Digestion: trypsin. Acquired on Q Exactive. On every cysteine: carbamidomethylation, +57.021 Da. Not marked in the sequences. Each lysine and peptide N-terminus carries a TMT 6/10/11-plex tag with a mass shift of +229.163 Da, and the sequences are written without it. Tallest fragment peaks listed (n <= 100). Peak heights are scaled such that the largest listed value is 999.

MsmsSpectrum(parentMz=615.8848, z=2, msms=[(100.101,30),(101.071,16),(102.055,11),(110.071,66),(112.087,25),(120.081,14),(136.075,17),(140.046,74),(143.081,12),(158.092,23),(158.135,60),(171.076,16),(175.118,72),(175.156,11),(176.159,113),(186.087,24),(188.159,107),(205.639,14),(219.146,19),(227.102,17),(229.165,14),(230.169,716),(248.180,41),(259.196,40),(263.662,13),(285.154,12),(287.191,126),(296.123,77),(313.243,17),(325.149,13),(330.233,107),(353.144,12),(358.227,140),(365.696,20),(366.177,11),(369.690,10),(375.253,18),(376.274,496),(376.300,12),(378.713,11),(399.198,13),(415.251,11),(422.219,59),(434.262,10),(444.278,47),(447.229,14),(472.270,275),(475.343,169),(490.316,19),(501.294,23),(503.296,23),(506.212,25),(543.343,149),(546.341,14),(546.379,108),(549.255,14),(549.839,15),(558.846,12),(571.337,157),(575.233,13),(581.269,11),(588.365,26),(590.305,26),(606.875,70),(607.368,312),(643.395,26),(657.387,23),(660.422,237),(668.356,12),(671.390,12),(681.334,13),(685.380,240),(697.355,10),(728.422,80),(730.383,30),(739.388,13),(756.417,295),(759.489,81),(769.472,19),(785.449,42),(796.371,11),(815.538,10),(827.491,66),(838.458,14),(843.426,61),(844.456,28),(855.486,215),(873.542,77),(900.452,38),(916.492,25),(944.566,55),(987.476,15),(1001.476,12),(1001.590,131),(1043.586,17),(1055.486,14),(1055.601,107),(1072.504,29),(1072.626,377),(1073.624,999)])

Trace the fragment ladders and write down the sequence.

The precursor appears at m/z 615.8848 with charge 2+; its neutral mass is 1229.755 Da.

Start at 19.018 (water plus a proton) and follow the y series from the C-terminus:
y1 376.274: +357.256 = K(+229.16)
y2 475.343: +99.069 = V
y3 546.379: +71.036 = A
y4 660.422: +114.043 = N
y5 759.489: +99.067 = V
y7 944.566: +185.077 = possibly A + N, or G + Q (order not shown)
Difference between MH+ and the last y ion: 286.20 = G with the terminal +229.16

Series: b; read from: N-terminus; start: a proton (1.007):
b1 287.191: +286.184 = G with the terminal +229.16
b2 358.227: +71.036 = A
b3 472.270: +114.043 = N
b4 571.337: +99.067 = V
b5 685.380: +114.043 = N
b6 756.417: +71.037 = A
b7 855.486: +99.069 = V
MH+ minus water minus the last b ion: 357.27 = K(+229.16)

It matches GANVNAVK, which is 1229.750 Da by calculation.

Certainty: 0.99
Fragment assignments:
158.092,int(AN-28)
186.087,int(AN)
230.169,whole tag
259.196,a1
285.154,int(ANV)
287.191,b1
330.233,a2
358.227,b2
376.274,y1
399.198,int(ANVN)
444.278,a3
472.270,b3
475.343,y2
543.343,a4
546.379,y3
571.337,b4
606.875,parent-18^2+
607.368,parent-17^2+
643.395,y4-17
657.387,a5
660.422,y4
668.356,b5-17
685.380,b5
728.422,a6
739.388,b6-17
756.417,b6
759.489,y5
827.491,a7
838.458,b7-17
855.486,b7
944.566,y7